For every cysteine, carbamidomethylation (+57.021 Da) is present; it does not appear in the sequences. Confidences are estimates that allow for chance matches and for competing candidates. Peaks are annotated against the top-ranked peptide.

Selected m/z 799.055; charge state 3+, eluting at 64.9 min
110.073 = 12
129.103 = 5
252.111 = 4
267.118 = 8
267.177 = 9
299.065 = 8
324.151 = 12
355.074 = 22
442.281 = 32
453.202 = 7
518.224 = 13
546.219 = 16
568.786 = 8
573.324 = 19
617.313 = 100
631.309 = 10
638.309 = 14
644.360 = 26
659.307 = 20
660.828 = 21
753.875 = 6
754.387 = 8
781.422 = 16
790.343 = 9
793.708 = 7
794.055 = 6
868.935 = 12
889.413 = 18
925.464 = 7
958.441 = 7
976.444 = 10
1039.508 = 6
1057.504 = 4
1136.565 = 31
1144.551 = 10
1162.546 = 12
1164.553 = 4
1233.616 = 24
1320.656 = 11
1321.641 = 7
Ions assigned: 442.281 = y4 | 573.324 = y5 | 644.360 = y6 | 781.422 = y7 | 1039.508 = y9 | 1136.565 = y10 | 568.786 = y10++ | 1233.616 = y11 | 617.313 = y11++ | 1320.656 = y12 | 660.828 = y12++ | 753.875 = y14++ | 868.935 = y16++ | 546.219 = b4 | 659.307 = b5 | 790.343 = b6 | 889.413 = b7 | 976.444 = b8 | 1162.546 = b10 | 958.441 = b8-H2O | 1057.504 = b9-H2O | 1144.551 = b10-H2O | 267.118 = a2 | 518.224 = a4 | 631.309 = a5 | 252.111 = int. NH | 453.202 = int. PPEE | 110.073 = Imm-H
Candidate sequences:
1. YMNHIMVSVSPPEEHAMPIGR [99%]
Calculated monoisotopic mass: 2394.1283 Da; From protein: Transcription factor ETV6 (ETV6, P41212); Organism: Homo sapiens; Order not shown by the fragments: Y1-H4, P18-R21

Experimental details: The sample is from Homo sapiens. MS/MS fragmentation: HCD.